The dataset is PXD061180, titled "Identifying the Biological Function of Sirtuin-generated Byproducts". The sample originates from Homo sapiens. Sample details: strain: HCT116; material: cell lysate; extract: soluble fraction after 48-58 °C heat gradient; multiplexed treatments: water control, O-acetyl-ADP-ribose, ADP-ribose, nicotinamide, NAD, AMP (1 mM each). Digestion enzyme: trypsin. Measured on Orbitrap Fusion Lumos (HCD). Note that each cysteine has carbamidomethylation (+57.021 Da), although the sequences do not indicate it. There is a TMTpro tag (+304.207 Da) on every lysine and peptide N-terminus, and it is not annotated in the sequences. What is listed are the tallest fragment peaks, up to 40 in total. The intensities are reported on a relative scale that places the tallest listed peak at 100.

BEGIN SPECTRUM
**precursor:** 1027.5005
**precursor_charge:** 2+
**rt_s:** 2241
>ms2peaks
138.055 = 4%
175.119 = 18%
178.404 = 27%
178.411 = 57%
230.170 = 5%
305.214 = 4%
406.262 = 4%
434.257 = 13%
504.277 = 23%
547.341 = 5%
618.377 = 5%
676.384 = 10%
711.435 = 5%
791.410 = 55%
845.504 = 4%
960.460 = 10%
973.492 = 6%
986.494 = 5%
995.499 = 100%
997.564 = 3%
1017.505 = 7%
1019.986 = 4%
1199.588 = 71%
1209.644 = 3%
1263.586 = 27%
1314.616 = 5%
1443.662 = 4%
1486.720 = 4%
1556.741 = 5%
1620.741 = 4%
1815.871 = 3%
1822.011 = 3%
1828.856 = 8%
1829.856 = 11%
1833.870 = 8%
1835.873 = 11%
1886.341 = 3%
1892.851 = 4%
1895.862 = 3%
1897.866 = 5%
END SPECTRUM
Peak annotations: 175.119 (y1), 504.277 (y4), 1263.586 (y11), 1620.741 (y14), 434.257 (b1), 547.341 (b2), 676.384 (b3), 791.410 (b4), 1017.505 (b6), 973.492 (y9-CH4SO), 1199.588 (y11-CH4SO), 1314.616 (y12-CH4SO), 1443.662 (y13-CH4SO), 1556.741 (y14-CH4SO), 1486.720 (b11-CH4SO), 1815.871 (b14-CH4SO), 406.262 (a1), 995.499 (precursor-CH4SO++), 305.214 (tag ion)
Leading candidate: ELEDPESAM[Oxidation]LDTLDR - firm
Formula: C79[13C]7H141N19[15N]2O34S
Calculated mass: 2052.9846 Da
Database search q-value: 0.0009
Protein match: Spermatogenesis-associated serine-rich protein 2 (SPATS2, Q86XZ4)
Species: Homo sapiens
Precursor neutral mass: 2052.986 Da